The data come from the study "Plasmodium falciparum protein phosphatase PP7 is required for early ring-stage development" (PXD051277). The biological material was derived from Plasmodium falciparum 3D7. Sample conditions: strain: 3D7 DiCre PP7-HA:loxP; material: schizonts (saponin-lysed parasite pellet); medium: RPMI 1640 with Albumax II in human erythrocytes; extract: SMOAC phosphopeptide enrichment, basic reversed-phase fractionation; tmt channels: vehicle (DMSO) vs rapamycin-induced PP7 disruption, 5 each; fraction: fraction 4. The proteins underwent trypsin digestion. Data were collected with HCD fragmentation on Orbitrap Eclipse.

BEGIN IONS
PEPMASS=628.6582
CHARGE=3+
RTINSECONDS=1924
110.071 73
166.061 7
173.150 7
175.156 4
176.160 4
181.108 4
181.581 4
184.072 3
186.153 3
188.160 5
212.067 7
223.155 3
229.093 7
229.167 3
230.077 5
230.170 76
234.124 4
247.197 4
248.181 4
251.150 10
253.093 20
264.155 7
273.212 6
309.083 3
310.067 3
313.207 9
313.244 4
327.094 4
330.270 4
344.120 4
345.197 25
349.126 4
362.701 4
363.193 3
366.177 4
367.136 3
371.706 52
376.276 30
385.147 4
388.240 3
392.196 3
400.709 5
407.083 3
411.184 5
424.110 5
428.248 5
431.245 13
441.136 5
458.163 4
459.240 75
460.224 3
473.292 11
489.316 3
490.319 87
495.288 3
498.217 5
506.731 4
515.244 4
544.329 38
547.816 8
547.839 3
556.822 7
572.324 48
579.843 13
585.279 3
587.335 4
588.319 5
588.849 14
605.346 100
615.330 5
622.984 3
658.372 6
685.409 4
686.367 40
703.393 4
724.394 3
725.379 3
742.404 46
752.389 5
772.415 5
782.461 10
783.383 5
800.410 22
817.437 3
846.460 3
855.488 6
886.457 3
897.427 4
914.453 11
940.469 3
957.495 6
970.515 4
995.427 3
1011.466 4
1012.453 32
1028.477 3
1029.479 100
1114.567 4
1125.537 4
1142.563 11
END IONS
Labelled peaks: immonium H 110.071, int. IH-CO 223.155, int. NN 229.093, int. ND 230.077, intact tag 230.170, int. IH 251.150, int. HD 253.093, int. NND 344.120, b1 345.197, y4-H2O++ 362.701, y4-NH3++ 363.193, int. DIH 366.177, int. HDN 367.136, y4++ 371.706, y1 376.276, y5++ 428.248, a2 431.245, int. NNND 458.163, b2 459.240, y2-NH3 473.292, y2 490.319, a3 544.329, b3 572.324, y3-H2O 587.335, y3-NH3 588.319, y3 605.346, prec-NH3+++ 622.984, a4 658.372, b4 686.367, y4-H2O 724.394, y4-NH3 725.379, y4 742.404, a5 772.415, b5-NH3 783.383, b5 800.410, y5 855.488, a6 886.457, b6-NH3 897.427, b6 914.453, y6 970.515, b7-H2O 1011.466, b7-NH3 1012.453, b7 1029.479, a8 1114.567, b8-NH3 1125.537, b8 1142.563
Plausible peptides:
#1 (tmt)-DNINNNDIHDNK(tmt) (confidence 99%)
PTMs: a TMT 6/10/11-plex tag on the N-terminus and a TMT 6/10/11-plex tag on K12; Molecular formula: C72[13C]8H128N22[15N]2O28; Matched intensity: 80%; Bond coverage: 11 of 11; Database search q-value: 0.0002; Organism: Plasmodium falciparum; Residues the ladder does not order: none